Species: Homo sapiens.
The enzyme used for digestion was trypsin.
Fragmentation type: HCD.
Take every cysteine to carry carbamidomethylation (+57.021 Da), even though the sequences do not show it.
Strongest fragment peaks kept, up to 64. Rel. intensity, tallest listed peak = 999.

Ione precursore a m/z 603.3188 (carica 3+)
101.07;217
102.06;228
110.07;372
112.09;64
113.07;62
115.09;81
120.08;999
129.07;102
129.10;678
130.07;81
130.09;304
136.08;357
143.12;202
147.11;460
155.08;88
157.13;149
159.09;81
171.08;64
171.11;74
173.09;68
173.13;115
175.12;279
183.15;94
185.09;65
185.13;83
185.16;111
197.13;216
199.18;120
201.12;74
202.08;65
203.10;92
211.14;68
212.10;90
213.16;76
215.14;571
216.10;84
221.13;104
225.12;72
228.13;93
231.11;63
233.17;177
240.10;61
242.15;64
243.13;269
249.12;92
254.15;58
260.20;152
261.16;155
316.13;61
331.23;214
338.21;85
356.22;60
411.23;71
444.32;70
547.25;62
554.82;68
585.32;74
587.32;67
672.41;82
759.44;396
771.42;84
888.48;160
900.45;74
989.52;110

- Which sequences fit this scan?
  EIIFTSGATESNNIAIK, near certain

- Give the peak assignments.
  101.07: internal-GA-CO, 102.06: a1, 120.08: immonium F, 129.07: internal-GA, 129.10: y1-H2O, 130.09: y1-NH3, 147.11: y1, 155.08: internal-AT-H2O, 157.13: internal-IA-CO, 173.09: internal-AT, 185.13: internal-IA, 202.08: internal-SN, 215.14: a2, 216.10: internal-SGA, 221.13: internal-FT-CO, 225.12: b2-H2O, 228.13: internal-NI, 231.11: internal-FT-H2O, 233.17: internal-IF-CO, 243.13: b2, 249.12: internal-FT, 260.20: y2, 261.16: internal-IF, 316.13: internal-SNN, 331.23: y3, 338.21: b3-H2O, 356.22: b3, 444.32: y4, 672.41: y6, 759.44: y7, 888.48: y8, 989.52: y9

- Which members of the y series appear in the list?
  y1, y2, y3, y4, y6, y7, y8 and y9.

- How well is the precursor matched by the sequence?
  Error -1.0 ppm vs. calculated m/z 603.3194.